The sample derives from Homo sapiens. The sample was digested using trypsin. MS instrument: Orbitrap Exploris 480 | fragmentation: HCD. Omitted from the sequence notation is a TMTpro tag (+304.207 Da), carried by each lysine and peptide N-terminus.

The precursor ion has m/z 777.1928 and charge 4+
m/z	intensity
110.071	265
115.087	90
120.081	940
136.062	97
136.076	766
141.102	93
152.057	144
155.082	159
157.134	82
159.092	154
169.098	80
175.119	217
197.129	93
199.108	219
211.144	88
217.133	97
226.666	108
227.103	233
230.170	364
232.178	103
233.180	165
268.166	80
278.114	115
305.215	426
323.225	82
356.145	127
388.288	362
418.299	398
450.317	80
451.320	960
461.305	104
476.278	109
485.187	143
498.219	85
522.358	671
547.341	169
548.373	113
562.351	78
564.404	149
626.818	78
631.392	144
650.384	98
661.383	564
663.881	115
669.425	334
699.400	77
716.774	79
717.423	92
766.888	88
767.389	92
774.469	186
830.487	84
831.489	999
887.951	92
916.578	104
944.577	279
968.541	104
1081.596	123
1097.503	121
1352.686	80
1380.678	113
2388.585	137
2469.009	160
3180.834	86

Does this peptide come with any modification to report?
No, nothing to report.

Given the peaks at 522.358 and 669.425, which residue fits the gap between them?
gap=147.067; residue=phenylalanine (F); residue mass=147.068

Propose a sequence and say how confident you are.
LENLGIPEEELLRQQQELFAK - 0.99

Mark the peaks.
831.489 b5; 451.320 y1; 120.081 imm. F; 522.358 y2; 661.383 b3; 305.215 intact tag; 418.299 b1; 669.425 y3; 944.577 b6; 227.103 int. PE; 199.108 int. PE-CO; 774.469 b4; 547.341 b2; 485.187 int. PEEE; 356.145 int. PEE; 1081.596 y15^2; 968.541 y13^2; 916.578 a6; 211.144 int. IP; 268.166 int. GIP

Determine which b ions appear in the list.
b1, b2, b3, b4, b5 and b6.

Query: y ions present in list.
y1, y2, y3, y13 and y15.

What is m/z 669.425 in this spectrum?
m/z 669.425 is assigned as y3, that is, the last 3 residues (FAK), charge 1+.

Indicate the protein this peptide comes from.
Protein Dr1 (DR1, Q01658), residues 108 to 128.